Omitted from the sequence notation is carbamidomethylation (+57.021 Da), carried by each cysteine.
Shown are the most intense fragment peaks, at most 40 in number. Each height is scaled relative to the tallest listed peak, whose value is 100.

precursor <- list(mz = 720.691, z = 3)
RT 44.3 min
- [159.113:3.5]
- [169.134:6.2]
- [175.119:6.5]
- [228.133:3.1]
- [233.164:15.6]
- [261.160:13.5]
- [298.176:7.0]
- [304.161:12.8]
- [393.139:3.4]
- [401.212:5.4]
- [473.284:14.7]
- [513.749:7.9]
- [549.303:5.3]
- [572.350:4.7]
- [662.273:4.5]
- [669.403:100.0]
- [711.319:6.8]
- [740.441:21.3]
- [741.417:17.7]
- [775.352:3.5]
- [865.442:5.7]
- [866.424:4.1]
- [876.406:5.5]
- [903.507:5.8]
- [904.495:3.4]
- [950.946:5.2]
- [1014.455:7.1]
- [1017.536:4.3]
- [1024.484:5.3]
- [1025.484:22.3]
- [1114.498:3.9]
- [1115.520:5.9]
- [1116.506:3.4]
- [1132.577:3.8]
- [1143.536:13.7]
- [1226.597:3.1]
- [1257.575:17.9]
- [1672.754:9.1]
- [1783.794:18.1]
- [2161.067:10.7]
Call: KGYTVTTNYDNYAPVGIQR
Chance of being right: 0.90
Mods: none | Elemental formula: C96H146N26O31 | Bonds covered: 10 of 18 | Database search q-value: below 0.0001 | Protein: Multicopper oxidase (SMACR_09228, A0A8S8ZGI2) | Position in protein: 105-123 | Protein's organism: Sordaria macrospora
Identified fragments:
175.119	y1
393.139	internal-NYD
473.284	y4
549.303	b5
572.350	y5
669.403	y6
740.441	y7
865.442	b8
903.507	y8
1017.536	y9
1132.577	y10
1143.536	b10
1257.575	b11

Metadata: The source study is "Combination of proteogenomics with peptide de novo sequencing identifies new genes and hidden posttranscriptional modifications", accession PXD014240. This sample is of Sordaria macrospora origin. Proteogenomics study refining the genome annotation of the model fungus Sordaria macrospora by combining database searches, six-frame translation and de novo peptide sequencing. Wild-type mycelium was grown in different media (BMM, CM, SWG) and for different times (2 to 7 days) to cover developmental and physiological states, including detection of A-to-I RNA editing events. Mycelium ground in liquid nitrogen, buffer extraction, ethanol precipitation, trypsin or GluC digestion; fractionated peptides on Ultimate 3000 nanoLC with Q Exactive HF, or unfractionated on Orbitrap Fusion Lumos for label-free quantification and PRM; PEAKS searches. Experimental condition: strain: R19027 (wild type); genotype: wild type; genome: PRJNA391581; material: mycelium; time: 7 days; medium: BMM liquid medium; method: trypsin digestion, pH 8. The sample was digested using trypsin.